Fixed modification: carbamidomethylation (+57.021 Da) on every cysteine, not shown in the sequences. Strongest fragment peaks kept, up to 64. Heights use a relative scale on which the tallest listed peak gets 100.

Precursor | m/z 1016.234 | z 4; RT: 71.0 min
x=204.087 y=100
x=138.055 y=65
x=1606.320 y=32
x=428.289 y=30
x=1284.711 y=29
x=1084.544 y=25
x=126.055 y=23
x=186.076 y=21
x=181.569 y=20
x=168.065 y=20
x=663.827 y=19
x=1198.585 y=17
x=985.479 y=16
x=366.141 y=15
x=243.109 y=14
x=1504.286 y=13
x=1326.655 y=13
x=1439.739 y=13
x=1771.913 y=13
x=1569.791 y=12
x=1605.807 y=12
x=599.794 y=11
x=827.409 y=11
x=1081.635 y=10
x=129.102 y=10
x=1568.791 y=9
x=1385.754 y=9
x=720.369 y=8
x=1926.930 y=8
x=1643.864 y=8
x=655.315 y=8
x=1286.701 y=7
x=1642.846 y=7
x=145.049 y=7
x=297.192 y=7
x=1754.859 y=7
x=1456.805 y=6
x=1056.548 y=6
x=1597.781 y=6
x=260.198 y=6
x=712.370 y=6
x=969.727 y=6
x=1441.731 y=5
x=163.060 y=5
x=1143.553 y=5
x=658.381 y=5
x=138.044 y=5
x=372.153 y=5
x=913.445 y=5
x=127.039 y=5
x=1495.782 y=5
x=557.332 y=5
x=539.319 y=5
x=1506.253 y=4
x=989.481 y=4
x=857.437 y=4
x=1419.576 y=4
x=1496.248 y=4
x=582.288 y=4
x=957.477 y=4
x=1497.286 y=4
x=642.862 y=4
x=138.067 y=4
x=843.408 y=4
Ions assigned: y2+ +KL (260.20), y4+ +PA (428.29), y5+ +E (557.33), y6+ +T (658.38), y10+ (1081.64), b2+ +NQ (243.11), b3+ +E (372.15), b6+ +LRA (712.37), b7+ +D (827.41), b9+ +GT (985.48), b10+ +V (1084.54), b11+ +N (1198.59), b11++ (599.79), b12+ +Q (1326.66), b12++ (663.83), b13+ +I (1439.74), b13++ (720.37), b14+ +E (1568.79), b16+ +GE (1754.86), b17++ +A (913.45), b18+ +T (1926.93), y5-H2O+ (539.32), b12-NH3++ (655.32), a9+ (957.48), a10+ (1056.55), oxonium HexNAc fragment (138.06), oxonium HexNAc-2H2O (168.07), oxonium HexNAc-H2O (186.08), oxonium HexNAc (204.09), oxonium HexHexNAc (366.14), Y0++ (1504.29), Y1++ (1605.81), int(PAK) (297.19), b14+ 13C (1569.79), Y1++ 13C (1606.32)
Candidate peptides:
* NQELRADGTVNQIEGEATPVN[Glycan:HexNAc2Hex4]LTEPAKL [strong, 90%]
Calculated mass: 4060.8958 Da | Matched intensity: 72% | Bond coverage: 17 of 27 | Organism: Homo sapiens | Residues the ladder does not order: N1-Q2, L4-A6, G8-T9, G15-E16, P19-L22, P25-A26, K27-L28

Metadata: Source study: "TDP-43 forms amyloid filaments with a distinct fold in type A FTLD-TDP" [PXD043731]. Sample from Homo sapiens. Digestion was done with chymotrypsin. How were the spectra acquired? On Orbitrap Eclipse, using HCD.